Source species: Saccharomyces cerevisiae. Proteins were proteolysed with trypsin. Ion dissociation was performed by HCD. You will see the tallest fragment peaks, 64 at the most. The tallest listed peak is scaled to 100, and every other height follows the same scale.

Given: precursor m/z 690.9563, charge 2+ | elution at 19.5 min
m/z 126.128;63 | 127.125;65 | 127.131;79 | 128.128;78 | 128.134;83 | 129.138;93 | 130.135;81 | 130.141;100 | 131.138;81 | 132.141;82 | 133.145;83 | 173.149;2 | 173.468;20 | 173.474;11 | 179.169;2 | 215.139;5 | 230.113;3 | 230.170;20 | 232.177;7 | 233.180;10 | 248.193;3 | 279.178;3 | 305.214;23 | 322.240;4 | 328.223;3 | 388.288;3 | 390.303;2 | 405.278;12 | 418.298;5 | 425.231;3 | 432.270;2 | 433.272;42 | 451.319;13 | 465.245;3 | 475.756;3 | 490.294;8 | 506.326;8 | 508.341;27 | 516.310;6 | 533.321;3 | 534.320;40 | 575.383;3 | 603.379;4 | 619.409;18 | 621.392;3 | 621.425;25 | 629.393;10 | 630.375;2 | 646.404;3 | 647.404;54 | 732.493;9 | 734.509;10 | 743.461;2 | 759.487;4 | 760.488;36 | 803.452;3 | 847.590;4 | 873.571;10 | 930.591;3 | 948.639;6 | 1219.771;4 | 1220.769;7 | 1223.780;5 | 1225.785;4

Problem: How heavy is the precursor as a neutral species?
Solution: The value is 1379.898 Da, the product of (m/z − 1.00728) and 2.

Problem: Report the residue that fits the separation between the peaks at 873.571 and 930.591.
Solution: Here the gap is 57.020, a match for glycine (G) with its residue mass of 57.021.

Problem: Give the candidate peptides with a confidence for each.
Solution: (itraq8)-QTLILGK(itraq8)
Certainty: 99%
Next best: none found

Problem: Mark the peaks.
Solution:
451.319,y1
508.341,y2
621.425,y3
734.509,y4
847.590,y5
948.639,y6
433.272,b1
534.320,b2
647.404,b3
760.488,b4
873.571,b5
930.591,b6
516.310,b2-H2O
629.393,b3-H2O
630.375,b3-NH3
743.461,b4-NH3
405.278,a1
506.326,a2
619.409,a3
732.493,a4
328.223,int TLI
305.214,whole tag

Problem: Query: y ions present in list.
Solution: y1, y2, y3, y4, y5 and y6.

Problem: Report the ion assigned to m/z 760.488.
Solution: m/z 760.488 corresponds to b4, i.e. the first 4 residues (QTLI), charge 1+.

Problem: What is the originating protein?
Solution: Eukaryotic translation initiation factor 5B (FUN12, P39730), residues 910 to 916.

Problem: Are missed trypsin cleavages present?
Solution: The peptide contains none.